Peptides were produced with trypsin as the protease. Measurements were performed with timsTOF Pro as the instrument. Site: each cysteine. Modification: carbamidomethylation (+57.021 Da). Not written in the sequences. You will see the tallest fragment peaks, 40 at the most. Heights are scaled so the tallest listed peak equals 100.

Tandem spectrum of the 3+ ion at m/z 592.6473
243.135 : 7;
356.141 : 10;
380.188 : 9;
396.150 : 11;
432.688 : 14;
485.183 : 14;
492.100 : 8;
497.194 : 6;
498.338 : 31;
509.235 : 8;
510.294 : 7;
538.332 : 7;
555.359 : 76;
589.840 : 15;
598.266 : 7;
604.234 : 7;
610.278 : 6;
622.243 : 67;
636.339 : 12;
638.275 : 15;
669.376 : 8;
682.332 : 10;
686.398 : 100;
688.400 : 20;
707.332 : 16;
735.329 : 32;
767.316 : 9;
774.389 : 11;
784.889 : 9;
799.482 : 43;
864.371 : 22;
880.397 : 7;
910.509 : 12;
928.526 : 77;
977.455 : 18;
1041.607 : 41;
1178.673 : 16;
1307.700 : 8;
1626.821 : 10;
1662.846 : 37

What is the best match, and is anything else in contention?
LPEEEHLEIMGPIIR 99%

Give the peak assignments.
y6 686.40, y8 928.53, y5 555.36, internal PEEEH 622.24, y7 799.48, y9 1041.61, y14 1662.85, b6 735.33, y4 498.34, b8 977.46, a6 707.33, y10 1178.67, y10++ 589.84, internal PEEE 485.18, y8-H2O 910.51, y13-H2O++ 774.39, internal EEH 396.15, internal EEHL 509.24, y6-NH3 669.38, y11 1307.70, b5 598.27, y5-NH3 538.33, internal LE 243.14

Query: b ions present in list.
b5, b6 and b8.